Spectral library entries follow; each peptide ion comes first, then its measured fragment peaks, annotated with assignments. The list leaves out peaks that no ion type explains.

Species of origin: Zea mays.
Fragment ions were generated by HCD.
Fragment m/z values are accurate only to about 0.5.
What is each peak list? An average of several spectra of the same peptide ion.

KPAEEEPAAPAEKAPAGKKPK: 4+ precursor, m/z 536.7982
611.43(100) "y12++" | 407.99(81) "y12+++" | 684.27(59) "b6" |
725.42(34) "y7" | 391.18(31) "b7++" | 647.02(30) "y13++" |
852.38(27) "b8" | 129.09(24) "y1-H2O" | 244.10(22) "y2" |
149.01(21) "b3++" | 685.28(19) "b6 M+1" | 796.40(17) "y8" |
853.29(17) "b8 M+1" | 226.10(16) "b2" | 923.29(16) "b9" |
555.22(14) "b5" | 562.73(14) "y11++" | 731.06(12) "y15++" |
726.50(11) "y7 M+1" | 682.47(10) "y14++"
Estimated confidence: high